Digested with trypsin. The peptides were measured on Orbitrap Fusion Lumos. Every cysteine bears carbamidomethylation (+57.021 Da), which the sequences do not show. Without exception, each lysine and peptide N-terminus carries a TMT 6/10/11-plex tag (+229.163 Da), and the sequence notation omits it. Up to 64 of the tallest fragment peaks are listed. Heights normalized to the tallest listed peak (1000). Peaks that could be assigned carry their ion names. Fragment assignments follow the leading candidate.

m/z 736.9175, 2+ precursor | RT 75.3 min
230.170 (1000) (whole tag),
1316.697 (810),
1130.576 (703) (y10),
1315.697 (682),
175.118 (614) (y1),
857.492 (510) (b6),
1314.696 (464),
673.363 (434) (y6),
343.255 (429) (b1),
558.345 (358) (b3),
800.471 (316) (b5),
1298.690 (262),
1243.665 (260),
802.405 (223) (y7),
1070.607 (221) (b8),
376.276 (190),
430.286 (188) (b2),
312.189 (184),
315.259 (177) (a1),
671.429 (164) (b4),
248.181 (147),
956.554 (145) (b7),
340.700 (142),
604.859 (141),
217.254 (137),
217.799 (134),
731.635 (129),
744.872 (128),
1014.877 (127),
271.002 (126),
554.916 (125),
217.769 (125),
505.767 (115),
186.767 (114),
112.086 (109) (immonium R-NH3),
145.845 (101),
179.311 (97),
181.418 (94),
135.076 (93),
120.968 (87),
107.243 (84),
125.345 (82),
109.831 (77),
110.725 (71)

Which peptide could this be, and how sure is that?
{"LSQLEGVNVER": "99%"}

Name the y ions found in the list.
y1, y6, y7 and y10.

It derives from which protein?
Vacuolar protein sorting-associated protein 35 (VPS35, A0ABI7W6R7), residues 242 to 252.

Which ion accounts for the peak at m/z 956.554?
The ion at m/z 956.554 is b7, corresponding to the first 7 residues (LSQLEGV), charge 1+.

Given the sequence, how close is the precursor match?
Theoretical m/z = 736.9171, thus error = +0.5 ppm.